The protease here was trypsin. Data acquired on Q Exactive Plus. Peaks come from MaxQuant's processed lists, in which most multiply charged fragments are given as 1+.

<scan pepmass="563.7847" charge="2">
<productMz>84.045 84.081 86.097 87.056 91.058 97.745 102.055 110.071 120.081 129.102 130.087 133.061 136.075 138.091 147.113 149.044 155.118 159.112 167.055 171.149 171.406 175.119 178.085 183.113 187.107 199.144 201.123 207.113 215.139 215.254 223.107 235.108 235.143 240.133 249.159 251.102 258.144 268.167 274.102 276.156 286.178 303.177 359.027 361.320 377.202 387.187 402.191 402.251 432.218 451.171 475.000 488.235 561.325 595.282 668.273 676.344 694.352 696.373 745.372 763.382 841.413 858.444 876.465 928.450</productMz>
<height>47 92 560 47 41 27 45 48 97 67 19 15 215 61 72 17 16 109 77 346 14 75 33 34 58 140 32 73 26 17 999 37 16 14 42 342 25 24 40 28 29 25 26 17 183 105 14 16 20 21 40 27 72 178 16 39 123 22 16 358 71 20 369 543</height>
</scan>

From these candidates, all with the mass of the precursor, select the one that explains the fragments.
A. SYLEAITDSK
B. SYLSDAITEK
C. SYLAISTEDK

Option B. b and y ions with a match: 4 for A, 8 for B and 4 for C.

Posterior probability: 0.99
Peak annotations:
- 223.107: a2
- 86.097: imm L/I
- 876.465: y8
- 763.382: y7
- 251.102: b2
- 136.075: imm Y
- 377.202: y3
- 387.187: int. LSDA
- 84.081: imm K-NH3
- 561.325: y5
- 147.113: y1
- 129.102: y1-H2O
- 84.045: imm E-H2O
- 102.055: imm E
- 274.102: int. SDA
- 676.344: y6
- 183.113: int. LS-H2O
- 201.123: int. LS
- 286.178: int. AIT
- 276.156: y2
- 215.139: int. IT
- 258.144: y2-H2O
- 268.167: int. AIT-H2O
- 130.087: y1-NH3
- 745.372: y7-H2O